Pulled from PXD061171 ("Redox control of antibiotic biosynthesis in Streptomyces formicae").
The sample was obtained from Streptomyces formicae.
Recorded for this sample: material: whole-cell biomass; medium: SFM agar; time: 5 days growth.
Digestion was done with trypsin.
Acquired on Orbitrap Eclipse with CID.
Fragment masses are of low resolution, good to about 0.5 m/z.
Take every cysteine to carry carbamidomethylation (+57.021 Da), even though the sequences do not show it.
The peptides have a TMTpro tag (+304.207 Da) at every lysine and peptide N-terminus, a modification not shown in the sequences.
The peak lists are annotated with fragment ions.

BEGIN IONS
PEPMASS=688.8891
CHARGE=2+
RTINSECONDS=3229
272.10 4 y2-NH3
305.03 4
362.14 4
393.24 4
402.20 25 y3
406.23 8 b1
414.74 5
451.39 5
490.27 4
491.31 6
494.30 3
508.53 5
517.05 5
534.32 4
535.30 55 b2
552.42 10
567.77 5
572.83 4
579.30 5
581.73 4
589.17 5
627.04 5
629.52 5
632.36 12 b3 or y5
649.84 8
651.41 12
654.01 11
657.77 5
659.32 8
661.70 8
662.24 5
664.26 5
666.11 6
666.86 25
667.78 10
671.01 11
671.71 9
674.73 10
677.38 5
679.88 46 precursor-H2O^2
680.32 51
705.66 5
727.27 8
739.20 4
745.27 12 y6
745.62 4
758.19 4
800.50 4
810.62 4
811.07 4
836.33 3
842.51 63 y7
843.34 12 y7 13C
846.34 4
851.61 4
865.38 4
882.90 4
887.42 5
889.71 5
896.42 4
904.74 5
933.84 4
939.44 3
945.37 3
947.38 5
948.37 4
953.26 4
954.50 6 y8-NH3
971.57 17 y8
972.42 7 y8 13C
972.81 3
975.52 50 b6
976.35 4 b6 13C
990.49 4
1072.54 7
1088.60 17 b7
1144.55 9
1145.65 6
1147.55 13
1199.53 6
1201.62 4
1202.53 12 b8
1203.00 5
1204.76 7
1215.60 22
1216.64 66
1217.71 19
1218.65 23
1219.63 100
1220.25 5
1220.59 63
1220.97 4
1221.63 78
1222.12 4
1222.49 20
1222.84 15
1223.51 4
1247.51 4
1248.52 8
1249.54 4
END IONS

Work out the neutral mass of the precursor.
1375.764 Da, found by subtracting 1.00728 from the m/z and multiplying the difference by 2.

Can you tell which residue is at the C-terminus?
Arginine, written R.

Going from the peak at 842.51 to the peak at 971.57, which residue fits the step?
Gap of 129.06 observed, consistent with residue mass 129.04 for glutamate (E).

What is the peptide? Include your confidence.
1. TEPITELNR	99%

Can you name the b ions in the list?
b1, b2, b6, b7 and b8.